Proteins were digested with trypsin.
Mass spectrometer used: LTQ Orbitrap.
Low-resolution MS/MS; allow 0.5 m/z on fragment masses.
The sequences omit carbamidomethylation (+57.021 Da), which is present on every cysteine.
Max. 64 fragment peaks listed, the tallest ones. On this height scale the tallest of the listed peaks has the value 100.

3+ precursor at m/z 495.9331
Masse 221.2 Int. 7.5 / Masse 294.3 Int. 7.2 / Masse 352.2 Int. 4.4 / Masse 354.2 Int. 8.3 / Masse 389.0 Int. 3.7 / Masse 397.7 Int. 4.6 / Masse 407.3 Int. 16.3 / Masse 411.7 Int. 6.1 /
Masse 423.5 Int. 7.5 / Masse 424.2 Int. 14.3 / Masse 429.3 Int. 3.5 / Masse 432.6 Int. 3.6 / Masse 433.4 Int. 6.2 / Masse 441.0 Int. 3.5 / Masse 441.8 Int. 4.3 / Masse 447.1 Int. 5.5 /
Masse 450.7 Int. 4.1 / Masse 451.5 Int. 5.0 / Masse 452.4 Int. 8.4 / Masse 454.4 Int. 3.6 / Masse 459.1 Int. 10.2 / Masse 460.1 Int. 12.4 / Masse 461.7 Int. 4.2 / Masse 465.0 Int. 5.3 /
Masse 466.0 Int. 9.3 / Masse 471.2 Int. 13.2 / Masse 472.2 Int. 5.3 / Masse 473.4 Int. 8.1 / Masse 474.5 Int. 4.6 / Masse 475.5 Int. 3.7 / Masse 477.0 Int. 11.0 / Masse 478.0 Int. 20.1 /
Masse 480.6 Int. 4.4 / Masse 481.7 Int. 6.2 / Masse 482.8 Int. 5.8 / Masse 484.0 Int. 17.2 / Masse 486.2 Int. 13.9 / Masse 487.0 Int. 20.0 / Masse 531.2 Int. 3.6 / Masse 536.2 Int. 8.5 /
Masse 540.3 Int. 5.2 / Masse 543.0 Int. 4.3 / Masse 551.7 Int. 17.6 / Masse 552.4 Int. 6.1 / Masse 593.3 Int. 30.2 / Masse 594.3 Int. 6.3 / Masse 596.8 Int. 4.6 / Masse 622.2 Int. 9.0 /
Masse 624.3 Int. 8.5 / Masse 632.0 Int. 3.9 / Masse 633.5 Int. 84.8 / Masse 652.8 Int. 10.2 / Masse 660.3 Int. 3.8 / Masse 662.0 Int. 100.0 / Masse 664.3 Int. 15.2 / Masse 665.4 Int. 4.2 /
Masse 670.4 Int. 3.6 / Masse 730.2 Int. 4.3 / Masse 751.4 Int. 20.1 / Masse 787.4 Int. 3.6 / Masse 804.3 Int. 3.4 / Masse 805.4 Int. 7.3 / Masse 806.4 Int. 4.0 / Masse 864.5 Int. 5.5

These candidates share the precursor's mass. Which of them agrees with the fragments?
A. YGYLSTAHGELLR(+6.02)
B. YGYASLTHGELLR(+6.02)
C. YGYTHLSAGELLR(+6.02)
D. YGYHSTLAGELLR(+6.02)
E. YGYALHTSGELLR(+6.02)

Choice C (YGYTHLSAGELLR(+6.02)).

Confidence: confident
Interpreted peaks: 294.3 [y2], 407.3 [y3], 536.2 [y4], 593.3 [y5], 664.3 [y6], 751.4 [y7], 864.5 [y8], 551.7 [y10++], 633.5 [y11++], 662.0 [y12++], 622.2 [b5], 411.7 [b7++], 447.1 [b8++], 540.3 [b10++], 596.8 [b11++], 624.3 [y11-H2O++], 804.3 [b7-H2O], 424.2 [y8-NH3++ or y8-H2O++], 594.3 [y5 isotope], 665.4 [y6 isotope]